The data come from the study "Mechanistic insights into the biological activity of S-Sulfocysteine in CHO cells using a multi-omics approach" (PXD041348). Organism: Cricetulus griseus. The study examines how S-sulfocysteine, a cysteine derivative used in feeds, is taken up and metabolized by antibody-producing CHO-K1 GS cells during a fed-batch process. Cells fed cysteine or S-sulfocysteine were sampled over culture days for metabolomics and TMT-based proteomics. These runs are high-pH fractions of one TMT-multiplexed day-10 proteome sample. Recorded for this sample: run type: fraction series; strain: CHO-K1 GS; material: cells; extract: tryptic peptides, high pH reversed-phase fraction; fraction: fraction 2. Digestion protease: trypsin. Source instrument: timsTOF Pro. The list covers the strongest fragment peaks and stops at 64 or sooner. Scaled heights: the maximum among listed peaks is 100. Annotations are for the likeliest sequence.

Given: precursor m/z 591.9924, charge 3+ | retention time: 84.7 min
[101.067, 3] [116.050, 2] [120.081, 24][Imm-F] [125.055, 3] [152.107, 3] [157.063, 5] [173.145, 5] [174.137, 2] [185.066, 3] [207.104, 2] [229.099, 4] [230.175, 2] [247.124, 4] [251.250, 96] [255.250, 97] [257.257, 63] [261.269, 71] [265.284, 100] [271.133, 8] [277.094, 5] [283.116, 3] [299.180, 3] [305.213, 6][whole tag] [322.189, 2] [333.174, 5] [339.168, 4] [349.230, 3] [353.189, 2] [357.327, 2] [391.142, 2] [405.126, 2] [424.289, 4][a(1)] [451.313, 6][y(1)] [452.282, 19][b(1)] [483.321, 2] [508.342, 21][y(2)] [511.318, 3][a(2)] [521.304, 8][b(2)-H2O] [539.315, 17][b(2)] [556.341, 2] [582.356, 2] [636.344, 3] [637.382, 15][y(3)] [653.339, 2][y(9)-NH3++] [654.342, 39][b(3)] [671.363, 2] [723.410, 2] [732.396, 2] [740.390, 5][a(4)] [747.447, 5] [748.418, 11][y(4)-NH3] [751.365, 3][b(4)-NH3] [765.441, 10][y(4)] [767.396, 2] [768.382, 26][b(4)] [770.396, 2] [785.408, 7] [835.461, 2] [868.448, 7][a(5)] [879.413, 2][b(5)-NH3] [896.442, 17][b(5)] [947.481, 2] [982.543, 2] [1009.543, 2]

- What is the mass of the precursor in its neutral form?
  Take the m/z, subtract 1.00728, multiply what remains by 3, and you get 1772.955 Da.

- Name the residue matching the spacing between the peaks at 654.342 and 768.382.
  Gap: 114.040 | Match: asparagine (N) | Residue mass: 114.043

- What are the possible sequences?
  (tmtpro)-FSDNQLQEGK(tmtpro), confident, 99%

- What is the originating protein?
  Transgelin (Tagln2, G3H7Z2), residues 162 to 171 (not unique: other genes encoding it, 1).

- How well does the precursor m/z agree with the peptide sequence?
  The deviation from the calculated m/z of 591.9924 is 0.0 ppm.

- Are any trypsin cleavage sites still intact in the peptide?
  It has none.

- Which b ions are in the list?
  b1, b2, b3, b4 and b5.